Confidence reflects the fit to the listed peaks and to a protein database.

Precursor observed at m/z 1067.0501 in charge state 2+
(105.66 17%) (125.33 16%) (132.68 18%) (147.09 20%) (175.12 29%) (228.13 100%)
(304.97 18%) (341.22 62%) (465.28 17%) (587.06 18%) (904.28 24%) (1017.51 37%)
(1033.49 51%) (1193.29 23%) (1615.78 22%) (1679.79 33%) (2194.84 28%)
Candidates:
#1 GVAIIMVSSELPEILGM(+15.99)SDR, favoured
#2 GVAIIM(+15.99)VSSELPEILGMSDR, outside chance
The peaks do not settle the modification site.
Taxon: Bacillus subtilis
Neutral mass: 2132.086 Da
Interpreted peaks for the first candidate:
(105.66 17%) [unknown] (125.33 16%) [unknown] (132.68 18%) [unknown] (147.09 20%) [unknown] (175.12 29%) [y1] (228.13 100%) [b3]
(304.97 18%) [unknown] (341.22 62%) [b4] (465.28 17%) [unknown] (587.06 18%) [unknown] (904.28 24%) [unknown] (1017.51 37%) [unknown]
(1033.49 51%) [y9] (1193.29 23%) [unknown] (1615.78 22%) [unknown] (1679.79 33%) [y15] (2194.84 28%) [unknown]

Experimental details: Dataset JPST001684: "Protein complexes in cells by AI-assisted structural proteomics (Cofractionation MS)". Material from Bacillus subtilis subsp. subtilis str. 168 was analysed. Sample details: strain: 168. Digest: trypsin. Spectra were acquired on Q Exactive.